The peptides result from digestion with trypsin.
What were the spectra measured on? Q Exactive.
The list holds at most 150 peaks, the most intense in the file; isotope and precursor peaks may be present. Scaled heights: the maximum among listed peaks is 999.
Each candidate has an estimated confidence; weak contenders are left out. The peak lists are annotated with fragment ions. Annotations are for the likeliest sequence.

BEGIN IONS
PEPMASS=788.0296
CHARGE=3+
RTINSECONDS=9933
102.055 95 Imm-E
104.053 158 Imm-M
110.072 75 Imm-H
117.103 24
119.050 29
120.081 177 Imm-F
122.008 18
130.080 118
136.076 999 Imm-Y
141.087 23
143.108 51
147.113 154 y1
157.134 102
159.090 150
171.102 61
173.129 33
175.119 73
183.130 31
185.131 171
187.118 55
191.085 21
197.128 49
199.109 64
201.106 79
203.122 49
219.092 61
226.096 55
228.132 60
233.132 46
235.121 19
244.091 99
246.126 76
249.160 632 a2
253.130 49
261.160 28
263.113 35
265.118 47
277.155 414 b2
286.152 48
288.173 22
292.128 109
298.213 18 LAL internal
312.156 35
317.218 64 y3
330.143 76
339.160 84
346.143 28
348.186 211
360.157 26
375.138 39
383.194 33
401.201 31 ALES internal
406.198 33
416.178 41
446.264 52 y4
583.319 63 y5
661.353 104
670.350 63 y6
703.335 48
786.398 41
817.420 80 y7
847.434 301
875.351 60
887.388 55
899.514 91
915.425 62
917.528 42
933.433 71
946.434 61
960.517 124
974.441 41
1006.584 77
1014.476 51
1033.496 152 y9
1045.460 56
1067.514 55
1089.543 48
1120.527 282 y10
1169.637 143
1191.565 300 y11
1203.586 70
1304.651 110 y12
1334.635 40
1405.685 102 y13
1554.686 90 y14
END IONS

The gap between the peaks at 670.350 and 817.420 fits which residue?
Gap: 147.070 | Match: phenylalanine (F) | Residue mass: 147.068

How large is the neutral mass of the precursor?
It is 2361.067 Da, since (m/z − 1.00728) × 3 gives that value.

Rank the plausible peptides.
* YLALESMC(+45.99)TLASSEFSHEAVK, confident

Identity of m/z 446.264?
m/z 446.264 is y4: the last 4 residues (EAVK), charge 1+.

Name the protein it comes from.
AP-2 complex subunit alpha (AP2A2, A0A1D5NV94), residues 347 to 367 (shared; other genes: 1).

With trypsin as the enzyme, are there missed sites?
Missed cleavages: none.

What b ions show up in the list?
b2.